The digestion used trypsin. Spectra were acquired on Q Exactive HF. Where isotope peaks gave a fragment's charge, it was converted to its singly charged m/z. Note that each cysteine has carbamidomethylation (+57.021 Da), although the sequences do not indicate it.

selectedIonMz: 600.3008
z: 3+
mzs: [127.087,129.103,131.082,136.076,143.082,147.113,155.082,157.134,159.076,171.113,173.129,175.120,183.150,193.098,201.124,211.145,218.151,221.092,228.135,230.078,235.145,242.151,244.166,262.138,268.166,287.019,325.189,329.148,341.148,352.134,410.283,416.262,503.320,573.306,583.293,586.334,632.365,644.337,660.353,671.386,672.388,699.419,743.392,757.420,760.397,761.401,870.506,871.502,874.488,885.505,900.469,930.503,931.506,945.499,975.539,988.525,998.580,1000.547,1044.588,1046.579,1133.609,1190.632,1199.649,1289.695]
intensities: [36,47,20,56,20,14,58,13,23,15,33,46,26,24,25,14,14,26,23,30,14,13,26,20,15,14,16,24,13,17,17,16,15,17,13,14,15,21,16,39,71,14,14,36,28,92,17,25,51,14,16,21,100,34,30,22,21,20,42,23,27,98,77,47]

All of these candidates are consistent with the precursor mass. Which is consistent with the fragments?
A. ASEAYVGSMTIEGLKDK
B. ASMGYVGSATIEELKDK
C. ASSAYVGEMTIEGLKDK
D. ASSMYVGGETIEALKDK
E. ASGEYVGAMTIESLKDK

Best fit: B
Totals of matched b and y ions: 4 for A, 12 for B, 5 for C, 5 for D and 4 for E.

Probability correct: 0.99
Identified fragments: 1190.632: y(11), 761.401: y(6), 136.076: immonium Y, 874.488: y(7), 129.103: y(1)-H2O, 1289.695: y(12), 975.539: y(8), 1133.609: y(10), 1046.579: y(9), 159.076: b(2), 131.082: a(2), 262.138: y(2), 352.134: internal MGY, 632.365: y(5), 503.320: y(4), 147.113: y(1), 743.392: y(6)-H2O